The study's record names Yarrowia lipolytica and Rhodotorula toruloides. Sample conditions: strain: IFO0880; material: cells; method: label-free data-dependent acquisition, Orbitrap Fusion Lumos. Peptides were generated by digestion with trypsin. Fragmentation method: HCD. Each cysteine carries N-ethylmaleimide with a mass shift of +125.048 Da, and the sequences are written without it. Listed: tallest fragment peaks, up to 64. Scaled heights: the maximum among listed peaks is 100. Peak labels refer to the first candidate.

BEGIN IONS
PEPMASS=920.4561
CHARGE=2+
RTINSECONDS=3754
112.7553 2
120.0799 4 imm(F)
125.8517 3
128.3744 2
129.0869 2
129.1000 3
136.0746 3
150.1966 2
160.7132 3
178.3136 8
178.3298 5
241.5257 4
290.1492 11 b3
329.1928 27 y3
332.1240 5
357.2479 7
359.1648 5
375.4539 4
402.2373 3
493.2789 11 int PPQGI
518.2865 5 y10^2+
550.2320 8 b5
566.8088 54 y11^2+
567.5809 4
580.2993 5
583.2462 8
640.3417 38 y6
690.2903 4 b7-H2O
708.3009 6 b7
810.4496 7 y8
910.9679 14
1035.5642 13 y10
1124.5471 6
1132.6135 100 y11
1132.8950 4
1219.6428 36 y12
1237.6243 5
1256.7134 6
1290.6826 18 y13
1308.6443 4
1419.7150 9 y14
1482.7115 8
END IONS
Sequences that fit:
* AAFMEASPPQGIPVDGPR (prob. 99%)
Formula: C81H126N22O25S
Bond coverage: 9 of 17
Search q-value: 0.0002
Protein's organism: Rhodotorula toruloides
Neutral mass: 1838.898 Da
Stretches of unproven order: A1-F3, P9-Q10, G11-I12, P13-D15, G16-R18